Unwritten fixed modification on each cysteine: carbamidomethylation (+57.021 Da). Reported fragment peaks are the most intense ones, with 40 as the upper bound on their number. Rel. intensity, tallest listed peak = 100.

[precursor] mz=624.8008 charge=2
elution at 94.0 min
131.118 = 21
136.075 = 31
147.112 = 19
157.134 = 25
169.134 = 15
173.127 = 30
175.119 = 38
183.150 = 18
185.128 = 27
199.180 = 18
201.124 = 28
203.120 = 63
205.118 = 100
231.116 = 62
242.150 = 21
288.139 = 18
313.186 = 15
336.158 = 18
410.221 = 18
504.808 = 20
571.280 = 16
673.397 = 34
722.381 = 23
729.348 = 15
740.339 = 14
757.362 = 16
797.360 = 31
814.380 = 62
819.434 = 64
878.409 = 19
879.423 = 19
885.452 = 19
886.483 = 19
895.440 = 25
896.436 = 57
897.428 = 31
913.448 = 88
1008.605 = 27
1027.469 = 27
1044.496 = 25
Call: LAQSNGWGVMVS 0.99
Calculated monoisotopic mass: 1247.5969 Da | Share of listed intensity explained: 53% | Bond coverage: 7 of 11 | Cleavage: one end was not made by the enzyme | Residues whose order the peaks leave open: L1-A2, S4-G6, V11-S12
Fragment ions: y2 (205.118); y3 (336.158); b2 (185.128); b3 (313.186); b6 (571.280); b7 (757.362); b8 (814.380); b9 (913.448); b10 (1044.496); b7-NH3 (740.339); b8-NH3 (797.360); b9-H2O (895.440); b10-NH3 (1027.469); a2 (157.134); a9 (885.452); internal VM-CO (203.120); internal VM (231.116); internal GVM (288.139)

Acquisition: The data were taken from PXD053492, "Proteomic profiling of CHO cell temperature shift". Organism(s): Cricetulus griseus. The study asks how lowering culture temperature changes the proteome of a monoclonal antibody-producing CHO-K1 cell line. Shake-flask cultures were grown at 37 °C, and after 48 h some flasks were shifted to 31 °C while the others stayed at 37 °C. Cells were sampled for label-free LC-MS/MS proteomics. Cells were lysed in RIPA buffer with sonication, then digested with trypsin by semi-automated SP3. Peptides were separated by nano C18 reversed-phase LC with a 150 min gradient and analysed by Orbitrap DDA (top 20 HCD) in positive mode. Sample details: strain: CHO-K1 (monoclonal antibody producing); material: cells; medium: SFM-II; treatment: temperature shift to 31 °C. Proteins were digested with trypsin. How were the spectra acquired? On Orbitrap Eclipse, using HCD.